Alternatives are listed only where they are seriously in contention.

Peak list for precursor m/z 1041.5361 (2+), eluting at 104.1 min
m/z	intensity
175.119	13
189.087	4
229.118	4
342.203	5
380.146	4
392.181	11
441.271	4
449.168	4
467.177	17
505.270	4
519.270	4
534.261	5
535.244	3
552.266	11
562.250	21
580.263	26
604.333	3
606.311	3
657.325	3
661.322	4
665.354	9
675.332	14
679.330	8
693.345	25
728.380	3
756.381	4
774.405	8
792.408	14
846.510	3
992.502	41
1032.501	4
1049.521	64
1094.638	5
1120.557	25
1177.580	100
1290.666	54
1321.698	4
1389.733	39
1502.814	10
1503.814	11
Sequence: STYDLIVIGAGPGGYVC[+57.0215]AIR
Conf.: 99%
Modifications: carbamidomethylation on C17
Calculated mass: 2081.0616 Da
Mass error: -1.9 ppm
Intensity explained: 91%
Cleavages seen: 11 of 19
Protein: Dihydrolipoyl dehydrogenase (Pden_0551, A1AZG9)
Protein's organism: Paracoccus denitrificans
Measured neutral mass: 2081.058 Da
Order taken from the database: S1-T2, Y3-D4, P12-V16, C17-I19
Interpreted peaks: y1 = 175.12; b2 = 189.09; int(DL) = 229.12; int(DLI) = 342.20; int(TYD) = 380.15; int(YDL) = 392.18; int(DLIV) = 441.27; b4-H2O = 449.17; b4 = 467.18; y4 = 519.27; y11-NH3(2+) = 552.27; b5-H2O = 562.25; b5 = 580.26; a6 = 665.35; b6-H2O = 675.33; b6 = 693.35; b7-H2O = 774.41; b7 = 792.41; y9 = 992.50; y10-NH3 = 1032.50; y10 = 1049.52; y11 = 1120.56; y12 = 1177.58; y13 = 1290.67; y14 = 1389.73; y15 = 1502.81; y15 13C = 1503.81

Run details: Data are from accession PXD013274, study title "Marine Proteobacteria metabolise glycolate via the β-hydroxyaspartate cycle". Taxonomy: Paracoccus denitrificans PD1222. Recorded for this sample: strain: PD1222; material: cells; time: mid-exponential phase; extract: SDS lysate, tryptic peptides (SP3). The digesting enzyme was trypsin. These spectra were measured on Q Exactive.